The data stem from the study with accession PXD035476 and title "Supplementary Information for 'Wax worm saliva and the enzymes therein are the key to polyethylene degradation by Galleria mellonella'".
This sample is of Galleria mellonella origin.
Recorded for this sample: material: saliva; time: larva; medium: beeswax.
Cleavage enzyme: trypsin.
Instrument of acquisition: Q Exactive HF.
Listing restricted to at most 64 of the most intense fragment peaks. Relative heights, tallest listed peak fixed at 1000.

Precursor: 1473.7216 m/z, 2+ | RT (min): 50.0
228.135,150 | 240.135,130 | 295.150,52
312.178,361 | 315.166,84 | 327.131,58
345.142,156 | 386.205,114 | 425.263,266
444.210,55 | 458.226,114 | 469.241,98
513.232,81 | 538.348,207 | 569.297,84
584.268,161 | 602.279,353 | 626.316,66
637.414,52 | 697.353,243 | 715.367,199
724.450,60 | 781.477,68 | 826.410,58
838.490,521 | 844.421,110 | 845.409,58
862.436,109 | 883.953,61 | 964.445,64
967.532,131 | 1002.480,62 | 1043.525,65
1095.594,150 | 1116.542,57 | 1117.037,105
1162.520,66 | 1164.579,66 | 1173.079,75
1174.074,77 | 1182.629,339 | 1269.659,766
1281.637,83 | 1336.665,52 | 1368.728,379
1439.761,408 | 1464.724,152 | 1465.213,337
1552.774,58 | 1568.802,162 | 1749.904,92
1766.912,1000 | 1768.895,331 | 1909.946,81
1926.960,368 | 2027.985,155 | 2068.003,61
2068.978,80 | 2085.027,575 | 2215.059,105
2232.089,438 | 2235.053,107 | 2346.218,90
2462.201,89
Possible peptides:
1. ASVQTDIFGTC[Carbamidomethyl]PTEAVSSQEGGSVLLHR (99%)
Modified residues: carbamidomethylation on C11
Chemical formula: C124H200N36O45S
Monoisotopic mass: 2945.4189 Da
Precursor mass error: +3.3 ppm
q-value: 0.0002
Measured neutral mass: 2945.429 Da
Ions assigned: 228.135 internal-VQ, 240.135 b3-H2O, 295.150 y2-NH3, 312.178 y2, 315.166 internal-SVQ, 327.131 internal-QTD-H2O, 345.142 internal-QTD, 386.205 b4, 425.263 y3, 444.210 internal-VQTD, 458.226 internal-QTDI, 469.241 b5-H2O, 538.348 y4, 584.268 b6-H2O, 602.279 b6, 637.414 y5, 697.353 b7-H2O, 715.367 b7, 724.450 y6, 781.477 y7, 838.490 y8, 844.421 b8-H2O, 845.409 b8-NH3, 862.436 b8, 883.953 y17++, 967.532 y9, 1002.480 b10-H2O, 1095.594 y10, 1116.542 y21++, 1117.037 y21++ 13C, 1162.520 b11-H2O, 1164.579 y22-NH3++, 1173.079 y22++, 1182.629 y11, 1269.659 y12, 1368.728 y13, 1439.761 y14, 1464.724 precursor-H2O++, 1465.213 precursor-NH3++, 1568.802 y15, 1749.904 y17-NH3, 1766.912 y17, 1926.960 y18, 2027.985 y19, 2068.003 y20-NH3, 2085.027 y20, 2215.059 y21-NH3, 2232.089 y21